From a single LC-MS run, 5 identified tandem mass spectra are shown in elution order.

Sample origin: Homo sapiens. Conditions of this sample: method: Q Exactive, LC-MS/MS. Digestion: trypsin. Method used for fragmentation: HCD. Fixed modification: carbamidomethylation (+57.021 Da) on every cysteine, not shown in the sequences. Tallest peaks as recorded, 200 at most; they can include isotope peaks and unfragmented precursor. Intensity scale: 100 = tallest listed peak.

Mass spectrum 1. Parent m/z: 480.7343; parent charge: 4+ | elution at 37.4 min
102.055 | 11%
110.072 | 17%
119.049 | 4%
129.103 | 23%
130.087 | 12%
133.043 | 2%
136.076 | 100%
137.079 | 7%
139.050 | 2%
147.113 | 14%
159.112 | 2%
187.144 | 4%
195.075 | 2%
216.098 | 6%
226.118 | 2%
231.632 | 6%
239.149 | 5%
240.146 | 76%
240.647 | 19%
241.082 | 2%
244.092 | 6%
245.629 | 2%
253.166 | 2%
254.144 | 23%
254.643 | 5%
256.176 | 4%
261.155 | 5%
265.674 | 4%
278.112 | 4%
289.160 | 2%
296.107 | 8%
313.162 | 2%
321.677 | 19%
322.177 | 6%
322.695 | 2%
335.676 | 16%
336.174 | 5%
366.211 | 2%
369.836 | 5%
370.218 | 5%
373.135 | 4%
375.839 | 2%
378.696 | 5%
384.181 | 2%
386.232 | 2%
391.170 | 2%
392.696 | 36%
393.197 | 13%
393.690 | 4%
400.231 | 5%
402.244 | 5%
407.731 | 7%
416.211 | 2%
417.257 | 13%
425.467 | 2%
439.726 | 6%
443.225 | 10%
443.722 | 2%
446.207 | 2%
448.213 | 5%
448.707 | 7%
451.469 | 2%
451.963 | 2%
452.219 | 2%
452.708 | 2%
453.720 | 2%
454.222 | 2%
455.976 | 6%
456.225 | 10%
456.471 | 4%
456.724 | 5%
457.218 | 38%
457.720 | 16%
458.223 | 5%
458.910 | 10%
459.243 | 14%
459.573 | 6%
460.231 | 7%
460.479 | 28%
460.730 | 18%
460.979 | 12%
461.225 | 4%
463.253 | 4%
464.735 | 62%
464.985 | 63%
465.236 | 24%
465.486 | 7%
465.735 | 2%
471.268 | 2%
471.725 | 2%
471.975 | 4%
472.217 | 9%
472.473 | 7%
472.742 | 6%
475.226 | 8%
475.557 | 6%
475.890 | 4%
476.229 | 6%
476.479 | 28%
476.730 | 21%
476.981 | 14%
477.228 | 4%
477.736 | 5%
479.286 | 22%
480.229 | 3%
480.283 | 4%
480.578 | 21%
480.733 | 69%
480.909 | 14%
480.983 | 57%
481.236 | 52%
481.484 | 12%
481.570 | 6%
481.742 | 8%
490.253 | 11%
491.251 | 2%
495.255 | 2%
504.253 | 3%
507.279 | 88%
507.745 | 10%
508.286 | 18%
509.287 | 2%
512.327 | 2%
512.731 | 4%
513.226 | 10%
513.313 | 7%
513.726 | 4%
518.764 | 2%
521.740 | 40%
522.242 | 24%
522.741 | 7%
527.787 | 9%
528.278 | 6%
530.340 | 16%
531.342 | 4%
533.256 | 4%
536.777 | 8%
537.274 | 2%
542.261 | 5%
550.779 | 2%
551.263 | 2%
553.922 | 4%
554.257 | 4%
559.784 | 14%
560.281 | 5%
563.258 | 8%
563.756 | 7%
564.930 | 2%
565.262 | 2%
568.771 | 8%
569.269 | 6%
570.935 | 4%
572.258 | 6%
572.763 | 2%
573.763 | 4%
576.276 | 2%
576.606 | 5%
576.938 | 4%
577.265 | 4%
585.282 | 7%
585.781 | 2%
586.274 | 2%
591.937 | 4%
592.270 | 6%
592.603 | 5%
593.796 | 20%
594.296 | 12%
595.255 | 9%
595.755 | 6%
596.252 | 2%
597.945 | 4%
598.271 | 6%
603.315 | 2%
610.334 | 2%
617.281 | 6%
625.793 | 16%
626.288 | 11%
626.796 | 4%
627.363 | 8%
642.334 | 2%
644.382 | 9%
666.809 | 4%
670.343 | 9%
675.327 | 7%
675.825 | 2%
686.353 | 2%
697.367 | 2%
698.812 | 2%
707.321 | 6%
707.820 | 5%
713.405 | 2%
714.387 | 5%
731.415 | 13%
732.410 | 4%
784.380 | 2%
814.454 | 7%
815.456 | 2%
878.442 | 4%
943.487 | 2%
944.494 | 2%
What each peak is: 136.08 imm. Y, 507.28 b4, 480.73 precursor^4+, 464.99 precursor-CH4SO^4+ isotope, 464.74 precursor-CH4SO^4+, 480.98 precursor^4+ isotope, 481.24 precursor^4+ 2nd isotope, 521.74 b8^2+, 457.22 b7^2+, 392.70 b6^2+, 476.48 precursor-NH3^4+, 465.24 precursor-CH4SO^4+ 2nd isotope, 522.24 b8^2+ isotope, 129.10 y1-H2O, 254.14 b4^2+, 479.29 a4, 476.73 precursor-NH3^4+ isotope, 593.80 y10-CH4SO^2+, 508.29 b4 isotope, 110.07 imm. H, 530.34 y4, 335.68 b5^2+, 457.72 b7^2+ isotope, 625.79 y10^2+, 147.11 y1, 476.98 precursor-NH3^4+ 2nd isotope, 731.42 y6, 417.26 y3, 393.20 b6^2+ isotope, 481.48 precursor^4+ 3rd isotope, 594.30 y10-CH4SO^2+ isotope, 130.09 y1-NH3, 626.29 y10^2+ isotope, 102.06 imm. E, 490.25 b4-NH3, 513.23 b8-NH3^2+, 595.26 b9^2+, 644.38 y5, 670.34 b5, 627.36 y5-NH3, 568.77 y9^2+, 448.71 b7-NH3^2+, 137.08 imm. Y isotope, 522.74 b8^2+ 2nd isotope, 814.45 y7-CH4SO, 407.73 y7-CH4SO^2+, 675.33 y11-CH4SO^2+, 513.31 y4-NH3, 465.49 precursor-CH4SO^4+ 3rd isotope, 216.10 int NE-CO, 707.32 y11^2+, 569.27 y9^2+ isotope, 595.76 b9^2+ isotope, 617.28 y10-NH3^2+, 439.73 y7^2+, 244.09 int NE, 592.27 b14^3+ isotope, 714.39 y6-NH3, 707.82 y11^2+ isotope, 400.23 y3-NH3, 239.15 b2-NH3, 254.64 b4^2+ isotope, 370.22 b3, 592.60 b14^3+ 2nd isotope, 261.16 y2, 458.22 b7^2+ 2nd isotope, 448.21 b7-H2O^2+, 265.67 y4^2+, 513.73 b8-NH3^2+ isotope, 554.26 b13^3+ isotope, 591.94 b14^3+, 531.34 y4 isotope, 512.73 b8-H2O^2+, 477.23 precursor-NH3^4+ 3rd isotope, 373.14 int NEE, 278.11 int YN, 256.18 b2, 626.80 y10^2+ 2nd isotope, 878.44 y7, 553.92 b13^3+, 504.25 y8^2+, 512.33 y4-H2O, 815.46 y7-CH4SO isotope, 322.70 y5^2+, 245.63 b4-NH3^2+, 698.81 y11-NH3^2+, 366.21 y6^2+, 713.41 y6-H2O, 471.27 int SNLR, 675.83 y11-CH4SO^2+ isotope, 596.25 b9^2+ 2nd isotope, 491.25 b4-NH3 isotope, 509.29 b4 2nd isotope, 384.18 b6-NH3^2+, 784.38 b6
Rank 1: VRNHYNEEM[Oxidation]SNLRNK (0.99)
Calculated monoisotopic mass: 1918.9068 Da

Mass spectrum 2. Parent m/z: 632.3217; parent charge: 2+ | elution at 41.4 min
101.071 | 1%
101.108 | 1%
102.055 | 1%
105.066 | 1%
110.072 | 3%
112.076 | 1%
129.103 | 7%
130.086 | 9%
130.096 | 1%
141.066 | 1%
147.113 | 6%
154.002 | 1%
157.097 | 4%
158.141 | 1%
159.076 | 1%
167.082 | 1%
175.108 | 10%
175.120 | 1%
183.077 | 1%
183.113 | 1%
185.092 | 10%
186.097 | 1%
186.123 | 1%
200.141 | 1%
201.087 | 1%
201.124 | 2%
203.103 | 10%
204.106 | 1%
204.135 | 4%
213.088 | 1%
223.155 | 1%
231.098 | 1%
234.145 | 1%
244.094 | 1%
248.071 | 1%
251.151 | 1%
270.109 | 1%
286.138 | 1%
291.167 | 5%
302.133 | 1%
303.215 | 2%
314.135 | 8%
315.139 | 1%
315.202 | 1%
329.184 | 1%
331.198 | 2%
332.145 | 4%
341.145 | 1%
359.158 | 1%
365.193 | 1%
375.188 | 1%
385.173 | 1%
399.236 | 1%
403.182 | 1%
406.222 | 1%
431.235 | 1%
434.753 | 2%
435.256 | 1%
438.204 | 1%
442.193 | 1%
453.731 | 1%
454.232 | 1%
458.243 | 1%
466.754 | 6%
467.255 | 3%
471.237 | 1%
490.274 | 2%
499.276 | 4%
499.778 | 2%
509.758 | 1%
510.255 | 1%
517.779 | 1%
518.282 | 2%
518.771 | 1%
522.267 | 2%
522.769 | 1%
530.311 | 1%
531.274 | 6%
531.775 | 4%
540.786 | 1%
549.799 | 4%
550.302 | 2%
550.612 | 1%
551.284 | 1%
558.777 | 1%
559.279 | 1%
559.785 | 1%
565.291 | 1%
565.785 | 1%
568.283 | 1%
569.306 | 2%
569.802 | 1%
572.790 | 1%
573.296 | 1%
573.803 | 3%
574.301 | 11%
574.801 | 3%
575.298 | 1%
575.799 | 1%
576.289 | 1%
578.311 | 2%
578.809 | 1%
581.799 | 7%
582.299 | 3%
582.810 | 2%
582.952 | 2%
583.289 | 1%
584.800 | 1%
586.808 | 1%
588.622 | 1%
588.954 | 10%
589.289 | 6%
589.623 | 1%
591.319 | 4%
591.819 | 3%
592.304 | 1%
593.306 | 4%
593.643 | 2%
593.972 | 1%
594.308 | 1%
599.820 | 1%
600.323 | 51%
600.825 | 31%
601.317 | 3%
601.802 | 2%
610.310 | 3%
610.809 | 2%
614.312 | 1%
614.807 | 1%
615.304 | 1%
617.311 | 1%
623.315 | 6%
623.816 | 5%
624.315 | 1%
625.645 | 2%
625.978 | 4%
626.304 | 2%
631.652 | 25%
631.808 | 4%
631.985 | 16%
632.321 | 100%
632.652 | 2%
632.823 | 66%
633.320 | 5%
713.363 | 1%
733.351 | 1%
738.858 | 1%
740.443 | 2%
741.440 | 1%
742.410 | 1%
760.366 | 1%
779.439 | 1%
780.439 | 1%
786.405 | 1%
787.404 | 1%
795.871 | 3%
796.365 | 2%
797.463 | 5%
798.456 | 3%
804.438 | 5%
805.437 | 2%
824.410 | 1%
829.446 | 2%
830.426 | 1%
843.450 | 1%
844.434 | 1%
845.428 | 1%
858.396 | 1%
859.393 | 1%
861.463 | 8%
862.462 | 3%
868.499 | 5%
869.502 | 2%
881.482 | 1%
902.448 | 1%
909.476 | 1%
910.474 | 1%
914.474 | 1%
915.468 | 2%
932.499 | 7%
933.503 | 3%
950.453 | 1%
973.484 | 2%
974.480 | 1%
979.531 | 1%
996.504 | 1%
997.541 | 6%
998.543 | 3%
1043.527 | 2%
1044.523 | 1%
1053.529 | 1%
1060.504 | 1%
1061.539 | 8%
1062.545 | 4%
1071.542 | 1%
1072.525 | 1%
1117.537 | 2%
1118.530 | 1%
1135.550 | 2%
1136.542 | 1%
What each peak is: 632.32 precursor^2+, 632.82 precursor^2+ isotope, 600.32 precursor-CH4SO^2+, 600.83 precursor-CH4SO^2+ isotope, 203.10 b2, 175.11 a2, 185.09 b2-H2O, 130.09 y1-NH3, 861.46 y8, 314.14 b3-H2O, 1061.54 y10, 129.10 y1-H2O, 932.50 y9, 581.80 y11^2+, 466.75 y9^2+, 531.27 y10^2+, 623.32 precursor-H2O^2+, 997.54 y10-CH4SO, 147.11 y1, 291.17 y3, 868.50 y9-CH4SO, 797.46 y8-CH4SO, 633.32 precursor^2+ 2nd isotope, 804.44 y7, 623.82 precursor-H2O^2+ isotope, 531.78 y10^2+ isotope, 332.15 b3, 1062.55 y10 isotope, 499.28 y10-CH4SO^2+, 204.14 y2, 549.80 y11-CH4SO^2+, 582.30 y11^2+ isotope, 601.32 int PRLM[Oxidation]S, 862.46 y8 isotope, 998.54 y10-CH4SO isotope, 933.50 y9 isotope, 467.26 y9^2+ isotope, 550.30 y11-CH4SO^2+ isotope, 869.50 y9-CH4SO isotope, 1117.54 b11, 740.44 y7-CH4SO, 434.75 y9-CH4SO^2+, 973.48 b9, 522.27 y10-H2O^2+, 499.78 y10-CH4SO^2+ isotope, 1043.53 y10-H2O, 805.44 y7 isotope, 915.47 y9-NH3, 1053.53 b11-CH4SO, 186.12 y2-H2O, 713.36 b7, 435.26 y9-CH4SO^2+ isotope, 844.43 y8-NH3, 231.10 int TE, 102.06 imm. E, 1118.53 b11 isotope, 909.48 b9-CH4SO, 843.45 y8-H2O, 385.17 b4-H2O, 551.28 y5, 403.18 b4, 522.77 y10-H2O^2+ isotope, 438.20 y4, 1060.50 b10, 315.14 b3-H2O isotope, 431.24 y8^2+, 201.09 int EA, 741.44 y7-CH4SO isotope, 442.19 b5-H2O, 974.48 b9 isotope, 213.09 int TE-H2O, 572.79 y11-H2O^2+, 359.16 int TEAG, 1044.52 y10-H2O isotope, 186.10 b2-H2O isotope, 302.13 int TEA, 183.08 int EA-H2O, 458.24 y9-NH3^2+, 101.11 imm. K, 399.24 y8-CH4SO^2+, 204.11 b2 isotope, 624.32 precursor-H2O^2+ 2nd isotope, 910.47 b9-CH4SO isotope, 375.19 a4
Rank 1: TTEAGPRLM[Oxidation]SGK (0.99)
Calculated monoisotopic mass: 1262.6289 Da

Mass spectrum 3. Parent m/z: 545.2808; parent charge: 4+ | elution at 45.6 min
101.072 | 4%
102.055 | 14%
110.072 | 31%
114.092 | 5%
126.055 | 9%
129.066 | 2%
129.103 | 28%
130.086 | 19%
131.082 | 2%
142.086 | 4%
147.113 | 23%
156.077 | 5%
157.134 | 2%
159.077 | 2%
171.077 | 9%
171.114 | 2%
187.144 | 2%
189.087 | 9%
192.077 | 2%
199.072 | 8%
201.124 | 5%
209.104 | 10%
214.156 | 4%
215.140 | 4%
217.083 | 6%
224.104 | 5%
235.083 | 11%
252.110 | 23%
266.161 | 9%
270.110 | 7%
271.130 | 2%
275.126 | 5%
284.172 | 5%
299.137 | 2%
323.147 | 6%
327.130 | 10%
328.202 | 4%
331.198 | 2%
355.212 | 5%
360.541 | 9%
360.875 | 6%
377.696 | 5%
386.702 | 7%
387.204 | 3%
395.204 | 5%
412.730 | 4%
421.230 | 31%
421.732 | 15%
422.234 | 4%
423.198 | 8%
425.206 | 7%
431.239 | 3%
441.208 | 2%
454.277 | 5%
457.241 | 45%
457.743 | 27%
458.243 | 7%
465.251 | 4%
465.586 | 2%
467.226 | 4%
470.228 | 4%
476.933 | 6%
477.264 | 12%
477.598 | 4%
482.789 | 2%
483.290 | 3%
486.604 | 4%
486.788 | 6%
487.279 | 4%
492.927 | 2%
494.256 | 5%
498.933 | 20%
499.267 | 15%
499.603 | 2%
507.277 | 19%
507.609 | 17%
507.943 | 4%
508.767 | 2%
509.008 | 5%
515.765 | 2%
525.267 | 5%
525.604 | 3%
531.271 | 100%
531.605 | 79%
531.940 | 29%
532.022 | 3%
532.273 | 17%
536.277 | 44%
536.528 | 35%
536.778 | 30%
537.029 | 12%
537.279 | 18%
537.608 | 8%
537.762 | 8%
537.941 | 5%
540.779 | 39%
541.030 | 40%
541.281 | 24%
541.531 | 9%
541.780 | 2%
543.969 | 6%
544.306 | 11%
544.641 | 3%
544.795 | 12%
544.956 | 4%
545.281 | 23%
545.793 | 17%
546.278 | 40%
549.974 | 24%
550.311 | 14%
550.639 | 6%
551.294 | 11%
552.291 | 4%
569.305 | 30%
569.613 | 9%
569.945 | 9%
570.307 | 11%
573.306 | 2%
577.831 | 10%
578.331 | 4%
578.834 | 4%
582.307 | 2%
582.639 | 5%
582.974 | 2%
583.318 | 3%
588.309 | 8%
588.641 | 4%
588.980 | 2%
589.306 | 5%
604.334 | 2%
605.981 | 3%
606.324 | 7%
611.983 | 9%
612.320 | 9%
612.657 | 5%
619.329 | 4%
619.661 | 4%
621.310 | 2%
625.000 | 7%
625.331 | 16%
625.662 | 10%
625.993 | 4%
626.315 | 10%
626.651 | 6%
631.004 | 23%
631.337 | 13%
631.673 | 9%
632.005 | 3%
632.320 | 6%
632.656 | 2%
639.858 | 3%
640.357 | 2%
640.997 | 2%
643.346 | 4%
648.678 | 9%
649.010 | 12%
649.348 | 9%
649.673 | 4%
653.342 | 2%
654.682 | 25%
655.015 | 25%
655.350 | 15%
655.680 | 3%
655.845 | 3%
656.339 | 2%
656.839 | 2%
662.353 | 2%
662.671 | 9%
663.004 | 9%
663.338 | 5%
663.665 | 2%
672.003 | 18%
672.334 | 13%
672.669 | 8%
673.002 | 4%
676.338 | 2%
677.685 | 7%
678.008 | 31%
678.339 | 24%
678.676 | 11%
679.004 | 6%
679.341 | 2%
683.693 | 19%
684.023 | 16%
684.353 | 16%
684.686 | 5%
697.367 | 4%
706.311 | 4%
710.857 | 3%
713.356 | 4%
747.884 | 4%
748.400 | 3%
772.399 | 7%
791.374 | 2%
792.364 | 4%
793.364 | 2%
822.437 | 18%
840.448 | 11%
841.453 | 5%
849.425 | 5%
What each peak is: 541.03 precursor-NH3^4+, 540.78 precursor-H2O^4+, 110.07 imm. H, 678.01 b19^3+, 569.31 y5, 129.10 y1-H2O, 654.68 y18^3+, 655.02 y18^3+ isotope, 541.28 precursor-NH3^4+ isotope, 549.97 y14^3+, 678.34 b19^3+ isotope, 631.00 y17^3+, 545.28 precursor^4+, 147.11 y1, 498.93 b14^3+, 130.09 y1-NH3, 683.69 y19^3+, 684.02 y19^3+ isotope, 684.35 y19^3+ 2nd isotope, 499.27 b14^3+ isotope, 655.35 y18^3+ 2nd isotope, 102.06 a1, 550.31 y14^3+ isotope, 631.34 y17^3+ isotope, 678.68 b19^3+ 2nd isotope, 551.29 y5-H2O, 570.31 y5 isotope, 327.13 b4-H2O, 189.09 a2, 631.67 y17^3+ 2nd isotope, 266.16 y2-H2O, 541.53 precursor-NH3^4+ 2nd isotope, 199.07 b2-H2O, 423.20 int DVAH, 270.11 b3-H2O, 217.08 b2, 632.32 b18^3+, 284.17 y2, 454.28 y4, 684.69 y19^3+ 3rd isotope, 355.21 y3, 655.68 y18^3+ 3rd isotope, 632.01 y17^3+ 3rd isotope, 621.31 b12^2+, 632.66 b18^3+ isotope, 499.60 b14^3+ 2nd isotope, 541.78 precursor-NH3^4+ 3rd isotope
Rank 1: ESAGADTRPTVRPRN[Deamidated]DVAHK (0.99)
Calculated monoisotopic mass: 2177.0937 Da

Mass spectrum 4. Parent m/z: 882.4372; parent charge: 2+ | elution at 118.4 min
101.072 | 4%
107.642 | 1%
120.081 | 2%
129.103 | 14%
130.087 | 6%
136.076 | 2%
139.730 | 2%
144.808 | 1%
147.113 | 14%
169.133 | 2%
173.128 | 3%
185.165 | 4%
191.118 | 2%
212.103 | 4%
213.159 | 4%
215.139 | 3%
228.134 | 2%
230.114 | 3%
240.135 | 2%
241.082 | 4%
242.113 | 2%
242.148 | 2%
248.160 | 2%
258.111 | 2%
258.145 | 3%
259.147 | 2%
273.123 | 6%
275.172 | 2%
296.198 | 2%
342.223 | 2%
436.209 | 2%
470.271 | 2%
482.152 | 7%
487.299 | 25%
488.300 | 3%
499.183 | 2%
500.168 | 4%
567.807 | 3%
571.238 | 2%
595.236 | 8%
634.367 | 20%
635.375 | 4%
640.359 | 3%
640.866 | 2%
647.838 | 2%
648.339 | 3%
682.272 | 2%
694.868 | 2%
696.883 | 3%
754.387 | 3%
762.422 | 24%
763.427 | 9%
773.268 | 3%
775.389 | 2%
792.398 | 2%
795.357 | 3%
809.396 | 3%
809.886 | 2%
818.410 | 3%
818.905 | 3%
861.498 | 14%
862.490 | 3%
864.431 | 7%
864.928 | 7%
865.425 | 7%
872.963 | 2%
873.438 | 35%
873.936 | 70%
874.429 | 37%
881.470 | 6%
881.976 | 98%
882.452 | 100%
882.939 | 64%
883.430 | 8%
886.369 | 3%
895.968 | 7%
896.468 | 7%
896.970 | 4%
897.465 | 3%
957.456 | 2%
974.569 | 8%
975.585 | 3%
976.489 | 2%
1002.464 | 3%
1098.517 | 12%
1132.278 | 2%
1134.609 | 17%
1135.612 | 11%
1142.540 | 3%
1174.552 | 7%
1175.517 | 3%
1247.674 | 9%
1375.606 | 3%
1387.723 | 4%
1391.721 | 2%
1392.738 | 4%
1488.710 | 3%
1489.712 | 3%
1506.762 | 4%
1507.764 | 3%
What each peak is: 873.94 precursor-NH3^2+, 873.44 precursor-H2O^2+, 487.30 y4, 762.42 y6, 634.37 y5, 1134.61 y9, 861.50 y7, 147.11 y1, 129.10 y1-H2O, 1135.61 y9 isotope, 1247.67 y10, 763.43 y6 isotope, 974.57 y8, 130.09 y1-NH3, 500.17 b5-NH3, 1506.76 y13, 241.08 b2-NH3, 101.07 a1, 213.16 int LV, 635.38 y5 isotope, 185.17 int LV-CO, 773.27 b7-NH3, 230.11 a2, 488.30 y4 isotope, 1507.76 y13 isotope, 567.81 y9^2+, 809.40 b14^2+, 886.37 b8-NH3, 818.91 y14^2+ isotope, 1002.46 b9, 258.15 int GSL, 818.41 y14^2+, 1391.72 y12, 258.11 b2, 809.89 y14-NH3^2+, 499.18 b5-H2O, 228.13 int VQ, 470.27 y4-NH3, 120.08 imm. F, 240.14 int GSL-H2O
Rank 1: QEDGSLCLVQFPSRK (0.90)
Calculated monoisotopic mass: 1762.8672 Da

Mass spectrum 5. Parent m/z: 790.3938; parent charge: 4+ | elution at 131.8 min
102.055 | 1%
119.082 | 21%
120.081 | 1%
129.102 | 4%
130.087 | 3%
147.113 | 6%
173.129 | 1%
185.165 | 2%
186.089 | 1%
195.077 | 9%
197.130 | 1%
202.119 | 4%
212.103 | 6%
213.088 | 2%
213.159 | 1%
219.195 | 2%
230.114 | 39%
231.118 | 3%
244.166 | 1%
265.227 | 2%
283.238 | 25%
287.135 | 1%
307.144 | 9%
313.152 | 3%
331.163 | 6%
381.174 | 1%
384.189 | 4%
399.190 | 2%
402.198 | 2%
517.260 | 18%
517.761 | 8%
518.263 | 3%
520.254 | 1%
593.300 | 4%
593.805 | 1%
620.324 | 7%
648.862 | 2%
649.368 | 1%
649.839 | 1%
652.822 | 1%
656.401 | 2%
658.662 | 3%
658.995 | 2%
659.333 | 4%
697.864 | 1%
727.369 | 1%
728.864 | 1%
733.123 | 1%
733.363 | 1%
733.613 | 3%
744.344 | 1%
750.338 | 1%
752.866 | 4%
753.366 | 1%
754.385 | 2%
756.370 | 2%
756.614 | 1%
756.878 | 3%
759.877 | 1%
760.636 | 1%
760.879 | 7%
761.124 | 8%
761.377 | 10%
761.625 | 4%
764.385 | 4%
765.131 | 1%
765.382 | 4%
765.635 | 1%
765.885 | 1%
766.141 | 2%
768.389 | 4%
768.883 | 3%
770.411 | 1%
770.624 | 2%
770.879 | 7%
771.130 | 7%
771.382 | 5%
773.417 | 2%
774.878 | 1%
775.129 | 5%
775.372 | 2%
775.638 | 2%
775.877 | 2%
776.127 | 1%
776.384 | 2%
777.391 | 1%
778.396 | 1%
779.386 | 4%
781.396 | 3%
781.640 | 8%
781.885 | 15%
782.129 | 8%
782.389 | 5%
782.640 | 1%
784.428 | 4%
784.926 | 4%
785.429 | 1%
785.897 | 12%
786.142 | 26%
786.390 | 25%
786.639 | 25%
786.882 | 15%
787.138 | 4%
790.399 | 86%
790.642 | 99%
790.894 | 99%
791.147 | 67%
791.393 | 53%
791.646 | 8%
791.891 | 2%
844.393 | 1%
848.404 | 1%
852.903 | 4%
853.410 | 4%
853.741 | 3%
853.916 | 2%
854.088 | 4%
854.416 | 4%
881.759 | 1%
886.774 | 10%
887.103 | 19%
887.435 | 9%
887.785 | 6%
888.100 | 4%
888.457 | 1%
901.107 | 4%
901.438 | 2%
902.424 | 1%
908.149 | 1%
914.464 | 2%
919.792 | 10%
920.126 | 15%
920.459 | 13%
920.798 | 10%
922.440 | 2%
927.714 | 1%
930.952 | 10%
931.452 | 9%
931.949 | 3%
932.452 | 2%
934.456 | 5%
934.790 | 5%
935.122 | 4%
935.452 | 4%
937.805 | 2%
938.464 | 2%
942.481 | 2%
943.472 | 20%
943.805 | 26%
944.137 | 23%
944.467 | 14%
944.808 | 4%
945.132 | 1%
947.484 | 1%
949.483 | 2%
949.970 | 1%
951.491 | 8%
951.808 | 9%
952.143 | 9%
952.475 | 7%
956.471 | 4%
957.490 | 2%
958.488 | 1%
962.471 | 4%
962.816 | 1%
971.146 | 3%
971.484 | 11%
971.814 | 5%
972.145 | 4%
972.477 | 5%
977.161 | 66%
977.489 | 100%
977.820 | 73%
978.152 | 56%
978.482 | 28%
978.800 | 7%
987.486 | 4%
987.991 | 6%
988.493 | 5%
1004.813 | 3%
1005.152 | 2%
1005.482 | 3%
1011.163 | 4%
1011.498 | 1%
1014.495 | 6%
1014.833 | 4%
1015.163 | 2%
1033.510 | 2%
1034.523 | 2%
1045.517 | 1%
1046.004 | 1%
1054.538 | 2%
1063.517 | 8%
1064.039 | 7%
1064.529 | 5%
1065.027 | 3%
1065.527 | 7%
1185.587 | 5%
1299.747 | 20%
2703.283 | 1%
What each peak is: 977.49 y27^3+ isotope, 790.40 precursor^4+, 977.82 y27^3+ 2nd isotope, 977.16 y27^3+, 978.15 y27^3+ 3rd isotope, 230.11 b2, 786.14 precursor-NH3^4+, 943.81 y26^3+ isotope, 786.39 precursor-NH3^4+ isotope, 786.64 precursor-NH3^4+ 2nd isotope, 944.14 y26^3+ 2nd isotope, 943.47 y26^3+, 887.10 y24^3+ isotope, 517.26 y9^2+, 920.13 y25^3+ isotope, 944.47 y26^3+ 3rd isotope, 920.46 y25^3+ 2nd isotope, 785.90 precursor-H2O^4+, 919.79 y25^3+, 920.80 y25^3+ 3rd isotope, 886.77 y24^3+, 930.95 y17^2+, 931.45 y17^2+ isotope, 887.44 y24^3+ 2nd isotope, 307.14 y2, 517.76 y9^2+ isotope, 951.49 b27^3+, 1063.52 b20^2+, 987.99 y18^2+ isotope, 331.16 b3, 212.10 b2-H2O, 147.11 y1, 1185.59 b11, 988.49 y18^2+ 2nd isotope, 129.10 y1-H2O, 852.90 y15^2+, 854.42 y15^2+ 3rd isotope, 987.49 y18^2+, 853.41 y15^2+ isotope, 384.19 b4-H2O, 202.12 a2, 593.30 b11^2+, 962.47 y8, 752.87 y13^2+, 231.12 b2 isotope, 130.09 y1-NH3, 1005.48 b28^3+ 2nd isotope, 1004.81 b28^3+, 658.66 y18^3+, 518.26 y9^2+ 2nd isotope, 313.15 b3-H2O, 931.95 y17^2+ 2nd isotope, 853.92 y15^2+ 2nd isotope, 922.44 y17-NH3^2+, 1033.51 y9, 402.20 b4, 1054.54 b20-H2O^2+, 213.09 b2-NH3, 754.39 b15-H2O^2+, 932.45 y17^2+ 3rd isotope, 1005.15 b28^3+ isotope, 1034.52 y9 isotope, 659.00 y18^3+ isotope, 844.39 y15-NH3^2+, 902.42 y16^2+, 744.34 y13-NH3^2+, 652.82 y11^2+, 753.37 y13^2+ isotope, 765.13 y28^4+, 593.81 b11^2+ isotope, 102.06 imm. E, 649.84 b12^2+
Rank 1: TQTAVVQRDADIGVAEAERDAGIREAECK (0.90)
Calculated monoisotopic mass: 3157.5422 Da